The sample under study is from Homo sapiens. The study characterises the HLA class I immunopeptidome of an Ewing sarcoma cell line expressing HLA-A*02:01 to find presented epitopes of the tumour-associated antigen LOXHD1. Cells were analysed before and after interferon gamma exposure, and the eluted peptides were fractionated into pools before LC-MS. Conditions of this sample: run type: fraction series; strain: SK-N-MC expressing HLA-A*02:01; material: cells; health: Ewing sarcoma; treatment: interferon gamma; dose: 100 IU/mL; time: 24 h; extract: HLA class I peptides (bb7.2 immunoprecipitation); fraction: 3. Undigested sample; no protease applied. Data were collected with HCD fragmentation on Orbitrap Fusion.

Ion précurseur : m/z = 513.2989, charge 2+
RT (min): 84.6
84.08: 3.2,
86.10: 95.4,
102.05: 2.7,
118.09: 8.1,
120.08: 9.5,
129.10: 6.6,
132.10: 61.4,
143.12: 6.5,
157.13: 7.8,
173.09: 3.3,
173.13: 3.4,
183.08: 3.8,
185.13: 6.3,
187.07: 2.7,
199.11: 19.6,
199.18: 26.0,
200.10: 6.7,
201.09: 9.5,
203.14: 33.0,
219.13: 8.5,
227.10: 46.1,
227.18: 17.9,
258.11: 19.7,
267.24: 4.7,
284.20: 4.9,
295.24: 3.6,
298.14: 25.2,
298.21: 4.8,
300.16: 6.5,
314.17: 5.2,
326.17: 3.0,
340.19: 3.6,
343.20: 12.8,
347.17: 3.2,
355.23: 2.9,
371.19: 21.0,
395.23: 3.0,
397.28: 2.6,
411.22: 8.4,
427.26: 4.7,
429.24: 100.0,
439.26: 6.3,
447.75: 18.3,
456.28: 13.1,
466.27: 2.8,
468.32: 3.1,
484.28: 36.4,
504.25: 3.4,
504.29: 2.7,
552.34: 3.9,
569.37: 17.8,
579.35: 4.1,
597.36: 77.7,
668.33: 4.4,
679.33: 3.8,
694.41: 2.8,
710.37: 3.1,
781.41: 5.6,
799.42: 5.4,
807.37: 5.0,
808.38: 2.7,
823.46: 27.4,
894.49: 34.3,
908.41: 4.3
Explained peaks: y4 429.24 | immonium L/I 86.10 | b6 597.36 | y1 132.10 | PE internal 227.10 | b5 484.28 | b9 894.49 | y2 203.14 | b8 823.46 | a2 199.18 | PEA internal 298.14 | IAEG internal 371.19 | AEG internal 258.11 | PE-CO internal 199.11 | b2 227.18 | a6 569.37 | a5 456.28 | AE internal 201.09 | y4-H2O 411.22 | EGI internal 300.16 | y2-H2O 185.13 | y8-H2O 781.41 | y8 799.42 | y3-H2O 314.17 | b3 298.21 | b4 427.26 | b6-H2O 579.35 | AE-H2O internal 183.08 | IPE internal 340.19 | AE-CO internal 173.09 | y7-H2O 710.37 | b7 694.41 | b5-H2O 466.27 | prec-H2O^2+ 504.29 | immonium E 102.05 | EG internal 187.07
ID: IIAEGIPEAL
Confidence: firm, 99%
Mods: none
Theoretical neutral mass: 1024.5805 Da
Backbone bonds with an ion: 8 of 9
Taxon: Homo sapiens
Residues the ladder does not order: none
Another precursor seems to contribute: AQFPESFTV, 2+, precursor 513.25. Ions: y1 118.09 | b2 200.10 | y2 219.13 | b3 347.17 | y6 679.33 | b7 807.37 | b8 908.41